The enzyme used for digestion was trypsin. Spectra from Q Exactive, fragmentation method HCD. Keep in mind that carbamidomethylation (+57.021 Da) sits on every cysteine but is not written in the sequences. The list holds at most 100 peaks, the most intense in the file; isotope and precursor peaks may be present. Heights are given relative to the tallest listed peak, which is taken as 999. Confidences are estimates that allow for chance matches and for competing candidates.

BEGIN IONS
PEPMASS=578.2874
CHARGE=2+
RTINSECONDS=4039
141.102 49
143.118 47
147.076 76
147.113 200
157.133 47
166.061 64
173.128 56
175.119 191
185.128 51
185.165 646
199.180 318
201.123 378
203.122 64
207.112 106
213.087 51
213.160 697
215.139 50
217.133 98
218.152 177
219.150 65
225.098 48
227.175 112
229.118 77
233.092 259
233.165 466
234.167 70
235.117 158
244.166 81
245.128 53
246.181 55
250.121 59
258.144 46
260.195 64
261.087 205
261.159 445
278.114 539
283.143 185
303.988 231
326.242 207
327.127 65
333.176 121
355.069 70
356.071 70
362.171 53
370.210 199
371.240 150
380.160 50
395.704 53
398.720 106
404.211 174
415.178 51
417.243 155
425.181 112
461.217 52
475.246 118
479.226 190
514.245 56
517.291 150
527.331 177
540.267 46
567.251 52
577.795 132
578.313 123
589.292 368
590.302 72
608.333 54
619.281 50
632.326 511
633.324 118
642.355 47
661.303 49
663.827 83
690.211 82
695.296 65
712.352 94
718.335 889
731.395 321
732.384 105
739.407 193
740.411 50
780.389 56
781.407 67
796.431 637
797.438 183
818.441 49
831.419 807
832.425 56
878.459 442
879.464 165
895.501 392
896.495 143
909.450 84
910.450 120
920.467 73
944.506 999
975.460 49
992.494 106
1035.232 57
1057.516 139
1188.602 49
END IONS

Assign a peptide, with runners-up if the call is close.
1) YNFVDIADAK | 99%

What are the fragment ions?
[(147.113, "y(1)"), (201.123, "y(2)-NH3"), (218.152, "y(2)"), (250.121, "a(2)"), (261.087, "b(2)-NH3"), (278.114, "b(2)"), (333.176, "y(3)"), (362.171, "internal FVD"), (404.211, "y(4)"), (415.178, "internal DIAD"), (425.181, "b(3)"), (517.291, "y(5)"), (632.326, "y(6)"), (633.324, "y(6) iso1"), (731.395, "y(7)"), (878.459, "y(8)"), (879.464, "y(8) iso1"), (975.460, "y(9)-NH3"), (992.494, "y(9)")]
Likely co-fragmented peptide: FLVGPDGVPVR/2 at m/z 578.33, with y(1) 175.119, b(2) 261.159, y(3) 371.240, y(5) 527.331, y(6) 642.355, y(7) 739.407, y(8) 796.431, y(9) 895.501